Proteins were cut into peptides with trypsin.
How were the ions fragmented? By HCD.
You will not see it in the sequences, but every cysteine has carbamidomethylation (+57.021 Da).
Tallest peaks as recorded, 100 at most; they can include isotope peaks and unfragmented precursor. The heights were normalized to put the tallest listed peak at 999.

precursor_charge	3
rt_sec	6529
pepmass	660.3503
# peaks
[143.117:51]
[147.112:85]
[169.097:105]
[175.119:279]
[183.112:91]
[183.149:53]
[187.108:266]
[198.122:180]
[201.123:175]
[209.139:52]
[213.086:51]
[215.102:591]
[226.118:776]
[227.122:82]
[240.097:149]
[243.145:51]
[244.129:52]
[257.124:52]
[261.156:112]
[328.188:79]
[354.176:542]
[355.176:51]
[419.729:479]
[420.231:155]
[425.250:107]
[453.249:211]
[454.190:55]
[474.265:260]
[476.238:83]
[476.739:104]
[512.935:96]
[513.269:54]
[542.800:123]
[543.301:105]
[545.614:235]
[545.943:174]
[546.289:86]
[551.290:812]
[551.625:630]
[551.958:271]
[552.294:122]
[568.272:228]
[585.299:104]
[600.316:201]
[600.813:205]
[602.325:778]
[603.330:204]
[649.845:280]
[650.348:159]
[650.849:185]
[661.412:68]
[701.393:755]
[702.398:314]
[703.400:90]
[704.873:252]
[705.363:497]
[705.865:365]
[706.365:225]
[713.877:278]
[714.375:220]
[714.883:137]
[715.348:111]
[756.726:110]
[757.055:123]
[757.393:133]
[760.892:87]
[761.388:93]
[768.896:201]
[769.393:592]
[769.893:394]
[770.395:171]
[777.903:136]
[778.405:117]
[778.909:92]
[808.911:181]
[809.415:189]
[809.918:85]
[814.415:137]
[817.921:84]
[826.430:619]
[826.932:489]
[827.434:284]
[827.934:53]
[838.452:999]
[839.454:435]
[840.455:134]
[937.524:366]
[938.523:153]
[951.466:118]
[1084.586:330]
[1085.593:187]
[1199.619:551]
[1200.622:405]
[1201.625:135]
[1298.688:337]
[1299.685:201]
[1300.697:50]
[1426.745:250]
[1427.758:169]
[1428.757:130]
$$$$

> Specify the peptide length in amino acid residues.
The peptide has 17 residues.

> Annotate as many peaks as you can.
y1 +R 175.12
y4 +AVE 474.27
y5 +Q 602.33
y6 +V 701.39
y7 +H 838.45
y7^2 419.73
y8 +V 937.52
y9 +F 1084.59
y9^2 542.80
y10 +D 1199.62
y10^2 600.32
y11 +V 1298.69
y11^2 649.85
y12 +Q 1426.75
y12^2 713.88
y13^2 +Q 777.90
y14^2 +P 826.43
y14^3 551.29
b2 +VD 215.10
b3 +L 328.19
y5-NH3 585.30
y12-H2O^2 704.87
y12-NH3^2 705.36
y13-H2O^2 768.90
y13-NH3^2 769.39
y14-NH3^2 817.92
a2 187.11
int PQ-CO 198.12
int PQ 226.12
int QQ 257.12
int PQQ 354.18
int PQQVD 568.27
int PQ iso1 227.12
int PQQ iso1 355.18
y7^2 iso1 420.23
y9^2 iso1 543.30
y14^3 iso1 551.63
y14^3 iso2 551.96
y14^3 iso3 552.29
y10^2 iso1 600.81
y5 iso1 603.33
y11^2 iso1 650.35
y11^2 iso2 650.85
y6 iso1 702.40
y6 iso2 703.40
y12-NH3^2 iso1 705.87
y12-NH3^2 iso2 706.37
y12^2 iso1 714.38
y12^2 iso2 714.88
y13-NH3^2 iso1 769.89
y13-NH3^2 iso2 770.40
y13^2 iso1 778.41
y13^2 iso2 778.91
y14^2 iso1 826.93
y14^2 iso2 827.43
y14^2 iso3 827.93
y7 iso1 839.45
y7 iso2 840.46
y8 iso1 938.52
y9 iso1 1085.59
y10 iso1 1200.62
y10 iso2 1201.63
y11 iso1 1299.69
y11 iso2 1300.70
y12 iso1 1427.76
y12 iso2 1428.76

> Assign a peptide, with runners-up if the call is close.
VDLPQQVDFVHVQAVER (almost certain, 99%)